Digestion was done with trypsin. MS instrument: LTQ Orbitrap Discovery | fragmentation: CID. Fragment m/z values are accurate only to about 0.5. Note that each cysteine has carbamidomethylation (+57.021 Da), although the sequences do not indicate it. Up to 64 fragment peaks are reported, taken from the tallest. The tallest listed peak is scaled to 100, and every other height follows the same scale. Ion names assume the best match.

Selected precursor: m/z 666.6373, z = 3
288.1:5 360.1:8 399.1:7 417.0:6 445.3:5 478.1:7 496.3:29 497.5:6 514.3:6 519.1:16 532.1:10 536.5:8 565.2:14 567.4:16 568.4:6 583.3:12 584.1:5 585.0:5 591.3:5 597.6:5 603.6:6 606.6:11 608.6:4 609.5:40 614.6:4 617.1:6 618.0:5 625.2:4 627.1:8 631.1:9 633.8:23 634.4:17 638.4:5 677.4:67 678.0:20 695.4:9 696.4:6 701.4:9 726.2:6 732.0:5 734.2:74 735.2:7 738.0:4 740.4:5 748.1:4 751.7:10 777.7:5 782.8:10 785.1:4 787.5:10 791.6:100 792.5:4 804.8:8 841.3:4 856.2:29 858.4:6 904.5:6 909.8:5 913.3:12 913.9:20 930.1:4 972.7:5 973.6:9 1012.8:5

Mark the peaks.
y4 (496.3), y5 (567.4), y6 (695.4), y9++ (519.1), y10++ (583.3), y11++ (633.8), y12++ (677.4), y13++ (734.2), y14++ (791.6), y15++ (856.2), y16++ (913.9), y16+++ (609.5), b3 (288.1), b5 (532.1), b14++ (751.7), b6-H2O (627.1), y5 iso1 (568.4)

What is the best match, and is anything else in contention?
GDDEDISTEFGHKAPSHR, 99%

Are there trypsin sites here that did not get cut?
It contains 1, located after K13.

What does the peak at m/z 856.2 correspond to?
At m/z 856.2: y15++, corresponding to the last 15 residues (EDISTEFGHKAPSHR), charge 2+.